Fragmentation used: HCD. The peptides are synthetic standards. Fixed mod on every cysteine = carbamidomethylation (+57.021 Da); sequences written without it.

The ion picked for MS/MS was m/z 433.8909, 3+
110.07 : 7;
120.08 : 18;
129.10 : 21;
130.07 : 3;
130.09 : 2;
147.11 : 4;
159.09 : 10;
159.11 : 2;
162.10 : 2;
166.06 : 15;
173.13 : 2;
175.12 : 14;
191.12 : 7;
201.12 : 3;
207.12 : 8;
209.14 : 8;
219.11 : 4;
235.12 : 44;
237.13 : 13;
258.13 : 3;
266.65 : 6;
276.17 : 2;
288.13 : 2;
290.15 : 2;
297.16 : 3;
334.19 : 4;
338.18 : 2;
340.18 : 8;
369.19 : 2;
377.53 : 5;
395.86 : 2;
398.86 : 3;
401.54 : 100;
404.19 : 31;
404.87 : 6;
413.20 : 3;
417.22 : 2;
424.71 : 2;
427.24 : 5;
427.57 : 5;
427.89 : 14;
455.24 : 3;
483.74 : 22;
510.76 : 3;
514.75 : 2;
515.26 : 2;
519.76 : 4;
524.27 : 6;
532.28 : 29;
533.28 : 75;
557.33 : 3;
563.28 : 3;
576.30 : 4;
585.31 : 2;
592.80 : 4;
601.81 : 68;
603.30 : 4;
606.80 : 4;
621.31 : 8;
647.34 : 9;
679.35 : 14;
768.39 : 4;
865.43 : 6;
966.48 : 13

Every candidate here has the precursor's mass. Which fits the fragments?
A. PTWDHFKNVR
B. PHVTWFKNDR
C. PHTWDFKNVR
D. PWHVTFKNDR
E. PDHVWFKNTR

B: PHVTWFKNDR.

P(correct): 99%
Peak labels:
401.54	y9 3+
533.28	y8 2+
601.81	y9 2+
235.12	b2
404.19	y3
532.28	y4
483.74	y7 2+
120.08	immonium F
427.89	parent-H2O 3+
679.35	y5
175.12	y1
237.13	int. HV
966.48	y7
159.09	immonium W
209.14	int. HV-CO
207.12	a2
621.31	b5
340.18	y5 2+
110.07	immonium H
865.43	y6
266.65	y4 2+
524.27	y8-H2O 2+
592.80	y9-H2O 2+
768.39	b6
334.19	b3
603.30	b5-H2O
201.12	int. VT
563.28	b9 2+
258.13	y4-NH3 2+
173.13	int. VT-CO
417.22	b4-H2O
290.15	y2
338.18	int. HVT
424.71	y6-NH3 2+
515.26	y4-NH3
276.17	int. FK
288.13	int. TW